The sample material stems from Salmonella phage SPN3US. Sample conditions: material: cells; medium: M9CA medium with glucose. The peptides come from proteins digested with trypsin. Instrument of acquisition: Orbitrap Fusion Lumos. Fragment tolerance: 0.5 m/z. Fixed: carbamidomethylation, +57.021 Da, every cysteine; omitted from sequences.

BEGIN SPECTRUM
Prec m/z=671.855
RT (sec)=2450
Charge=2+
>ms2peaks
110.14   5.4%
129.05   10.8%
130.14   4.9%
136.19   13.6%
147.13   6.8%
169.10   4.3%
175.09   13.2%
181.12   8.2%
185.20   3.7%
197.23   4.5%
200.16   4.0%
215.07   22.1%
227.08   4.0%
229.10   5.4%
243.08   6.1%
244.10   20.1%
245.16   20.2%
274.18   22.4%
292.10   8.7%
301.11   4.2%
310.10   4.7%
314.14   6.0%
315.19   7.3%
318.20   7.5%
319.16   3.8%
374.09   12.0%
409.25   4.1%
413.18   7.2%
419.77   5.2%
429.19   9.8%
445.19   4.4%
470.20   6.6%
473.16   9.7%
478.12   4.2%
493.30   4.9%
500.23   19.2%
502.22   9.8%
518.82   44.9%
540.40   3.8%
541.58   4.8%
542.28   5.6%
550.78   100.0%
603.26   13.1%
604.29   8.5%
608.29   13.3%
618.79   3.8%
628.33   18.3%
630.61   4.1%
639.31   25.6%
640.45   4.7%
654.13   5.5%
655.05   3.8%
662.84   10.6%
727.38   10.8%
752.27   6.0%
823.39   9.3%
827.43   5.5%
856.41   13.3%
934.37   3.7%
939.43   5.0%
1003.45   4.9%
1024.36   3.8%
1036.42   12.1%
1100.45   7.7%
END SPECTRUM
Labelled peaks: y1 175.09; y2 274.18; y4 500.23; y5 628.33; y6 727.38; y7 856.41; y7++ 429.19; y8 1003.45; y8++ 502.22; y9 1100.45; y9++ 550.78; b2 243.08; a2 215.07; prec-H2O++ 662.84
Top hit: EIPM(ox)EVKPEVR
ID confidence: confident
Next best: none
Cleavages seen: 8 of 10
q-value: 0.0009
Precursor neutral mass: 1341.695 Da